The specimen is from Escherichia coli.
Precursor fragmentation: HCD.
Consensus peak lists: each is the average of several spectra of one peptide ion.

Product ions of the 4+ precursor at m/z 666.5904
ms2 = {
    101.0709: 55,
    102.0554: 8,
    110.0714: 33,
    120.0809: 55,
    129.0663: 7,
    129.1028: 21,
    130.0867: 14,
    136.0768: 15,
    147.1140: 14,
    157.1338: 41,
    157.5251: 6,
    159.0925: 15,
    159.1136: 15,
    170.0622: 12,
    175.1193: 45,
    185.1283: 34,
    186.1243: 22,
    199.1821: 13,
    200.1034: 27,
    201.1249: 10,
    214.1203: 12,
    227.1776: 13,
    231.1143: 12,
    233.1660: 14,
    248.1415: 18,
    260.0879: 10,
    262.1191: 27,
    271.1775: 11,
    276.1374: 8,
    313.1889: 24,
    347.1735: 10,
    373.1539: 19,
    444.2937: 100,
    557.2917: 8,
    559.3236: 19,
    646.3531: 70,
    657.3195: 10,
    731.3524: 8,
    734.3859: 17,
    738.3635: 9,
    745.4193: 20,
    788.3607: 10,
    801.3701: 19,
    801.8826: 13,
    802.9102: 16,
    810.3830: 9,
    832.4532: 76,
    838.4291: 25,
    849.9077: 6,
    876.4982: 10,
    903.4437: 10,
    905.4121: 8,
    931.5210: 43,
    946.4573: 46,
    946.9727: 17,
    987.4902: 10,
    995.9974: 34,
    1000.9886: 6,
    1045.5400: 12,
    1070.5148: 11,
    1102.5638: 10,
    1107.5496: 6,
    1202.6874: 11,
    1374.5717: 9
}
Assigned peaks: {"175.1193": "y1", "444.2937": "y4", "559.3236": "y5", "646.3531": "y6", "745.4193": "y7", "832.4532": "y8", "931.5210": "y9", "1202.6874": "y12", "734.3859": "y14++", "802.9102": "y15++", "838.4291": "y16++", "946.4573": "y18++", "995.9974": "y19++", "1045.5400": "y20++", "1102.5638": "y21++", "185.1283": "b2", "313.1889": "b3", "731.3524": "b13++", "810.3830": "b15++", "271.1775": "y2-NH3", "987.4902": "y19-NH3++", "557.2917": "b5-NH3", "801.3701": "b15-H2O++", "801.8826": "b15-NH3++", "1000.9886": "b19-NH3++", "157.1338": "a2", "186.1243": "internal-NV-CO", "200.1034": "internal-AQ", "214.1203": "internal-NV", "248.1415": "internal-QF-CO", "260.0879": "internal-SDG", "262.1191": "internal-FN", "276.1374": "internal-QF", "347.1735": "internal-AQF", "101.0709": "imm. Q", "102.0554": "imm. E", "110.0714": "imm. H", "120.0809": "imm. F", "946.9727": "y18++ iso1"}
Best candidate: IAQFNVVSEAHNEGTIVSVSDGVIR with a sodium ion in place of a proton (+21.982 Da) (unlocalised)
Estimated confidence: 0.99
Protein's organism: Escherichia coli